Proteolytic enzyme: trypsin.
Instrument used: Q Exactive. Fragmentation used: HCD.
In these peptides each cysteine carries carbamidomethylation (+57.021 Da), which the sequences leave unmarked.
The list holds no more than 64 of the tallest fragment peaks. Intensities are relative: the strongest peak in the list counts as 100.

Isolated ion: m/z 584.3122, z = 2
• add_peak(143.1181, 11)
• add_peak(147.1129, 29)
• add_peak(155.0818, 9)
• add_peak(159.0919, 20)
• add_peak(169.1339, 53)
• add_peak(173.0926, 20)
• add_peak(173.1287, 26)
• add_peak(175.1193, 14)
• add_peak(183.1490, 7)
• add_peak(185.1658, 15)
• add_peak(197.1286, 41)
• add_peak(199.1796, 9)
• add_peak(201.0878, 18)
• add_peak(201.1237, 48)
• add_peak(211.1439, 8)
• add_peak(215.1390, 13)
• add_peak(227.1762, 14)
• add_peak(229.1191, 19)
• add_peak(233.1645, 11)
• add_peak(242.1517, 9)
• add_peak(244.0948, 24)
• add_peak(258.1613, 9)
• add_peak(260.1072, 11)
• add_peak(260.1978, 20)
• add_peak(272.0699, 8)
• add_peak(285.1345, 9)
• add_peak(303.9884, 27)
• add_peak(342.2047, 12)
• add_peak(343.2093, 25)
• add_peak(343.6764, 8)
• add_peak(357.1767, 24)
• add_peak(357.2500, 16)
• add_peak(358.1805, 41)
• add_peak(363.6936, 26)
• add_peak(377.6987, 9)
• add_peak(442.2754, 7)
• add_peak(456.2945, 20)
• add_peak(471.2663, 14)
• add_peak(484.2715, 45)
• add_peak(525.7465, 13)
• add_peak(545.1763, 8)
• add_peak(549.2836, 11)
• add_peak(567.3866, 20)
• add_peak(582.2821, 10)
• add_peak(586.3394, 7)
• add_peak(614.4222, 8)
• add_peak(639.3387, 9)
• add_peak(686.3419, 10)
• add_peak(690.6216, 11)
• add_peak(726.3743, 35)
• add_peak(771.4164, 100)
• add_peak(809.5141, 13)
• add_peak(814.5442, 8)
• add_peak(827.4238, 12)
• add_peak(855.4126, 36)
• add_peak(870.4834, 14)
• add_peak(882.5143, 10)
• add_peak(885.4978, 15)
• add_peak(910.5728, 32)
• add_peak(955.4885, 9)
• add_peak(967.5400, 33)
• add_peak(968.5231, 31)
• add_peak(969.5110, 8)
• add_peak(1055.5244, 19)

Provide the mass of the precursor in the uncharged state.
1166.610 Da. Working: subtract the proton mass 1.00728 from the m/z, then multiply by 2.

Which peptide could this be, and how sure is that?
1. AEPVWELPAR, high

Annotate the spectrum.
Imm-W (159.09); a2 (173.09); y1 (175.12); b2 (201.09); y3 (343.21); y6-NH3++ (377.70); y4 (456.29); y8++ (484.27); y6 (771.42); y7 (870.48); y8 (967.54)